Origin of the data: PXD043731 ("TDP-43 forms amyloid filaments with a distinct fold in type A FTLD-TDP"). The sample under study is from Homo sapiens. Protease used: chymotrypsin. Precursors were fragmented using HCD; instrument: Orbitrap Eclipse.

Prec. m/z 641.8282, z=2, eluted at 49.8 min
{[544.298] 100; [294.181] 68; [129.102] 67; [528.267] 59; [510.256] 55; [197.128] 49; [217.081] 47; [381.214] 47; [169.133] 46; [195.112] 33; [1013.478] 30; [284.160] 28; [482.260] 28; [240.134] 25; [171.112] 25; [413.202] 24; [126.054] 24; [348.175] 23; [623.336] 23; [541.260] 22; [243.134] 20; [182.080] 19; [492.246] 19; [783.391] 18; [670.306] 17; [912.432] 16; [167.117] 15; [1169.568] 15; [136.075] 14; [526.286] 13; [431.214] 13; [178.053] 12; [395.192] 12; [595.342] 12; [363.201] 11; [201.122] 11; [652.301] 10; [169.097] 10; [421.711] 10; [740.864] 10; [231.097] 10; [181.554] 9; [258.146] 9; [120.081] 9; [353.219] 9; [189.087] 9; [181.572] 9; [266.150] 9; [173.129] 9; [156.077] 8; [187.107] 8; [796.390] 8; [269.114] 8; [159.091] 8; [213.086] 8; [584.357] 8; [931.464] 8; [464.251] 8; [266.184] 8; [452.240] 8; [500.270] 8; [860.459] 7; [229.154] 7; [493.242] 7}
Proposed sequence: IGVTEIEKGSSY, 99%
Theoretical neutral mass: 1281.6452 Da | Mass error: -2.6 ppm | Explained intensity: 19% | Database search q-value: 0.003 | Source protein: 1-acyl-sn-glycerol-3-phosphate acyltransferase gamma (AGPAT3, Q9NRZ7) | Taxon: Homo sapiens | Precursor neutral mass: 1281.642 Da
Fragment annotation:
mz,ion
182.080,y1+ +Y
269.114,y2+ +S
541.260,y5+ +KGS
670.306,y6+ +E
783.391,y7+ +I
912.432,y8+ +E
1013.478,y9+ +T
1169.568,y11+ +GV
171.112,b2+ +IG
500.270,b5+ +VTE
652.301,y6-H2O+
353.219,b4-H2O+
482.260,b5-H2O+
595.342,b6-H2O+
136.075,imm Y